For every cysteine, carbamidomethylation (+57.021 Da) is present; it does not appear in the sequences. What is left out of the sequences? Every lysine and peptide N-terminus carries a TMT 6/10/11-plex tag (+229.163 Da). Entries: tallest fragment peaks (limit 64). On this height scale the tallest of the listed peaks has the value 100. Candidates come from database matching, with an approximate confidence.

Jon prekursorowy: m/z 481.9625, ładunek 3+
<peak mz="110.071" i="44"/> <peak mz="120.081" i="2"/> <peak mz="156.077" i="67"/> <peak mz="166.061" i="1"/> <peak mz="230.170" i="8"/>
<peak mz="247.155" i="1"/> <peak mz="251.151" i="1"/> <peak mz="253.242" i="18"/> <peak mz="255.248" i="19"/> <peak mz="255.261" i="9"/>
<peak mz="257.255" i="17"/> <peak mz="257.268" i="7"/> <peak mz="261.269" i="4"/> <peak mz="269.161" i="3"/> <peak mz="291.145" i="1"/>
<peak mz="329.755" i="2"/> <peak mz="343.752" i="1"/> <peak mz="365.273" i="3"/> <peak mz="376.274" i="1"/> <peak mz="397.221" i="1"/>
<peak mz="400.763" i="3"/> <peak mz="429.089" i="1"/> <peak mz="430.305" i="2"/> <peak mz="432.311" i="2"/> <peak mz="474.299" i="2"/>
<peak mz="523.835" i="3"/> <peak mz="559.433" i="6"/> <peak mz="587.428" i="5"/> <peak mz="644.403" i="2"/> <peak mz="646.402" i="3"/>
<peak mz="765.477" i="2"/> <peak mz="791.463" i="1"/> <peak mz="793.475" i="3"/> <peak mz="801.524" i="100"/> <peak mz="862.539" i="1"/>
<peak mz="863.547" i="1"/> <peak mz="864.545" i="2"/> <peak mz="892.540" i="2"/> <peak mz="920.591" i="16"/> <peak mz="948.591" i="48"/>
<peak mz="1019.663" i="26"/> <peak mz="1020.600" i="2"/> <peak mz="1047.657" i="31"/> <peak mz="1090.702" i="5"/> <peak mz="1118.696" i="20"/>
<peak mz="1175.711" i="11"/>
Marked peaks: 156.077 [y1]; 269.161 [y2]; 397.221 [y4]; 587.428 [b1]; 343.752 [b2(2+)]; 801.524 [b3]; 948.591 [b4]; 1047.657 [b5]; 1118.696 [b6]; 1175.711 [b7]; 251.151 [y2-18]; 559.433 [a1]; 920.591 [a4]; 1019.663 [a5]; 1090.702 [a6]; 110.071 [Imm-H]; 120.081 [Imm-F]; 230.170 [tag ion]
ID: KVDFVAGLH (confident)
Calculated mass: 1442.8651 Da
Mass error: +0.4 ppm
Backbone bonds with an ion: 8 of 8
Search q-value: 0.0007
Species: Cyprinodon variegatus
Cleavage: one end was not made by the enzyme
Residues whose order the peaks leave open: none

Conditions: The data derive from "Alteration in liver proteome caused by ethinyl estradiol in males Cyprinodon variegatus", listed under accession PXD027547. The sample was taken from Cyprinodon variegatus. Recorded for this sample: run type: fraction series; material: liver; sex: male; TMT mix: 5 ethinyl estradiol 100 ng/L pools and 5 solvent control (DMSO) pools; time: 7 days exposure. The protease here was trypsin. The experiment used LTQ Orbitrap Elite as its mass spectrometer.